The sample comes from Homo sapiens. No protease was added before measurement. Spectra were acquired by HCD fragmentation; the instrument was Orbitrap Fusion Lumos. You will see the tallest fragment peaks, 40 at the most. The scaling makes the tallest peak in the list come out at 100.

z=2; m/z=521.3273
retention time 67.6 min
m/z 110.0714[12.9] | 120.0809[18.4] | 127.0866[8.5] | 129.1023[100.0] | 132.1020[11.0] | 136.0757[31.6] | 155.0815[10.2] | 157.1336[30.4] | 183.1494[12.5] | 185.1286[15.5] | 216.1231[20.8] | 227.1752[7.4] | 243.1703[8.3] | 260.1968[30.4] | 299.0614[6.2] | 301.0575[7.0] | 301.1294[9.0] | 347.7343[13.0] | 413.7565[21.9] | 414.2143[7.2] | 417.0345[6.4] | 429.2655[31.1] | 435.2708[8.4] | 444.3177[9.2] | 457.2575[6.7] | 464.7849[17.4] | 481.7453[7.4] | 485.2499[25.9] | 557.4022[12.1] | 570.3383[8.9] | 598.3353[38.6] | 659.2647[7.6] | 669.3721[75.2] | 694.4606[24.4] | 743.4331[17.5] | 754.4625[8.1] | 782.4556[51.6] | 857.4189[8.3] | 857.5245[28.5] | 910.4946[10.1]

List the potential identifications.
ALYHLAIKL (prob. 0.99)

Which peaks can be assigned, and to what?
110.0714 (immonium H), 132.1020 (y1), 136.0757 (immonium Y), 157.1336 (a2), 185.1286 (b2), 243.1703 (y2-17), 260.1968 (y2), 301.1294 (internal YH), 347.7343 (y6^2), 414.2143 (internal LYH), 429.2655 (y7^2), 435.2708 (internal HLAI), 444.3177 (y4), 457.2575 (a4), 485.2499 (b4), 557.4022 (y5), 570.3383 (a5), 598.3353 (b5), 669.3721 (b6), 694.4606 (y6), 754.4625 (a7), 782.4556 (b7), 857.5245 (y7)

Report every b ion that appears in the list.
b2, b4, b5, b6 and b7.

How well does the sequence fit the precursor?
Error +1.7 ppm vs. calculated m/z 521.3264.

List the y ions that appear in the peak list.
y1, y2, y4, y5, y6 and y7.

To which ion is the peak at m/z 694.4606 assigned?
The peak at m/z 694.4606 is the ion y6, which here means the last 6 residues (HLAIKL), charge 1+.